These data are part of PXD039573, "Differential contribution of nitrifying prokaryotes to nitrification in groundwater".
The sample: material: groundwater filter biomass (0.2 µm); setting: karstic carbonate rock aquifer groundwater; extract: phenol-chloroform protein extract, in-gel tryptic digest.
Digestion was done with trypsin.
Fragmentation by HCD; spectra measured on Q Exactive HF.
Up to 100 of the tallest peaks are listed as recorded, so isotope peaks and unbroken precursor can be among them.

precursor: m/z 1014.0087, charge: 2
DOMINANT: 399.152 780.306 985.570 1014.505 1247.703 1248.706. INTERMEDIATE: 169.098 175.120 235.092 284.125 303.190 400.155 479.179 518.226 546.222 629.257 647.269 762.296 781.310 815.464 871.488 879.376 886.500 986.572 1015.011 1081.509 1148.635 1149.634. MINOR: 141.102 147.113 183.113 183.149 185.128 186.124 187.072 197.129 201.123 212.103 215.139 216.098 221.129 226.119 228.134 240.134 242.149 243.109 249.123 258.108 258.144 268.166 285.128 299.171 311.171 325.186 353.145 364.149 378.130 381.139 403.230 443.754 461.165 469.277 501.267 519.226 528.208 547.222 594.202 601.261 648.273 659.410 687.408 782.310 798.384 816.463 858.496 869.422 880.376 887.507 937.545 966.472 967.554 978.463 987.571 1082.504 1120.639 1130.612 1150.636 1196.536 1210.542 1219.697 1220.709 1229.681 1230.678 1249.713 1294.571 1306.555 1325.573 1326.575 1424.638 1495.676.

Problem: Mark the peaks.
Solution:
ion	m/z
y2 +TD	235.09
y7	780.31
y8 +V	879.38
b2 +KG	186.12
b7	687.41
b8 +Q	815.46
b9 +A	886.50
b9 2+	443.75
b10 +V	985.57
b11 +Y	1148.64
b12 +V	1247.70
y3-H2O	364.15
y4-H2O	479.18
y5-H2O	594.20
y7-H2O	762.30
b2-NH3	169.10
b5-H2O	469.28
b10-H2O	967.55
b12-H2O	1229.68
a7	659.41
a11	1120.64
internal SI-H2O	183.11
internal AD	187.07
internal VP	197.13
internal SI	201.12
internal IT	215.14
internal FT-CO	221.13
internal GSI-H2O	240.13
internal LQ	242.15
internal FT	249.12
internal GSI	258.14
internal VPA	268.17
internal PAD	284.13
internal QAV	299.17
internal DDF	378.13
internal PADD	399.15
internal PADDF	546.22
internal PADDFT	647.27
internal PAD isotope	285.13
internal PADD isotope	400.16
internal PADDF isotope	547.22
internal PADDFT isotope	648.27
y7 isotope	781.31
y7 2nd isotope	782.31
b8 isotope	816.46
y8 isotope	880.38
b9 isotope	887.51
b10 isotope	986.57
b10 2nd isotope	987.57
b11 isotope	1149.63
b11 2nd isotope	1150.64
b12-H2O isotope	1230.68
b12 isotope	1248.71
b12 2nd isotope	1249.71

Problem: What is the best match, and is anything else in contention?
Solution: KGSITSLQAVYVPADDFTD, near certain, 99%

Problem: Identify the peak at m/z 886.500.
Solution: The ion observed at m/z 886.500 is b9. It represents the first 9 residues (KGSITSLQA), charge 1+.

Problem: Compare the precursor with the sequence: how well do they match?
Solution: The error is +6.6 ppm relative to the theoretical m/z of 1014.0020.

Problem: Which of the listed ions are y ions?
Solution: y2, y7 and y8.

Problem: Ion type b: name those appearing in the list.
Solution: b2, b7, b8, b9, b10, b11 and b12.